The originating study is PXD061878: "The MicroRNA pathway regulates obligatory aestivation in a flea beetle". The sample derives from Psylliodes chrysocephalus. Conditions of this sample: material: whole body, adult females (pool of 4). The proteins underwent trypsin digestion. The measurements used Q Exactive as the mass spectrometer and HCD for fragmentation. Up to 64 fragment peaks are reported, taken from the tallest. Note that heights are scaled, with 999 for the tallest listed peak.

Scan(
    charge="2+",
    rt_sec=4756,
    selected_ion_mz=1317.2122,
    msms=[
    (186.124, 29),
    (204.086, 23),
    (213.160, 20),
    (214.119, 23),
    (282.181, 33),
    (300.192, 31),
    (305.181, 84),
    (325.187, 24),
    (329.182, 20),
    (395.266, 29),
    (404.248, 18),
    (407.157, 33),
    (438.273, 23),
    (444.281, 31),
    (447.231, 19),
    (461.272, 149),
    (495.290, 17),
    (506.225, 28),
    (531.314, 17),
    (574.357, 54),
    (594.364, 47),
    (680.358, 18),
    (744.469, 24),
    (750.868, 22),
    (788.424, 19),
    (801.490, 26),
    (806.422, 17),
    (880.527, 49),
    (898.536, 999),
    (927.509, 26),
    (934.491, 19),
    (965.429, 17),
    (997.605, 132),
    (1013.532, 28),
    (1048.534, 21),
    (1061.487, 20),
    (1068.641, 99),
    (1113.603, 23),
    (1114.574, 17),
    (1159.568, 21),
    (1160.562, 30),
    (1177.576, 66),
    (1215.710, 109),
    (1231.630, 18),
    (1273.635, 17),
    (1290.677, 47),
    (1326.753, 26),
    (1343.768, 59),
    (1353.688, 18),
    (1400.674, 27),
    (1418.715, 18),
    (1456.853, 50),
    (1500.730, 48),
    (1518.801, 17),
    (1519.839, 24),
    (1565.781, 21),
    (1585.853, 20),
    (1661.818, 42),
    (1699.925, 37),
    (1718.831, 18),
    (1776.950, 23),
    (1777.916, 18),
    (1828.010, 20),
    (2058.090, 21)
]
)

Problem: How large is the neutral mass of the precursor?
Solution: The m/z less the proton mass (1.00728), all multiplied by 2, is 2632.410 Da.

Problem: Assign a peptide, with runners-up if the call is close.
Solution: IVSLYTEQNELQFAVPGGLIGVGTK
Reliability: confident, 99%
Other candidates: none in contention

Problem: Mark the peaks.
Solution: b(2) 213.160 | int. GVG 214.119 | b(3)-H2O 282.181 | b(3) 300.192 | y(3) 305.181 | int. AVPG 325.187 | b(4)-H2O 395.266 | y(4) 404.248 | int. PGGLI 438.273 | y(5) 461.272 | int. PGGLIG 495.290 | y(6) 574.357 | y(8) 744.469 | b(7)-H2O 788.424 | y(9) 801.490 | y(10)-H2O 880.527 | y(10) 898.536 | b(8) 934.491 | y(11) 997.605 | b(9) 1048.534 | y(12) 1068.641 | b(10)-H2O 1159.568 | b(10) 1177.576 | y(13) 1215.710 | b(11)-NH3 1273.635 | y(14)-NH3 1326.753 | y(14) 1343.768 | b(12) 1418.715 | y(15) 1456.853 | b(13) 1565.781 | y(17) 1699.925 | y(18) 1828.010 | y(20) 2058.090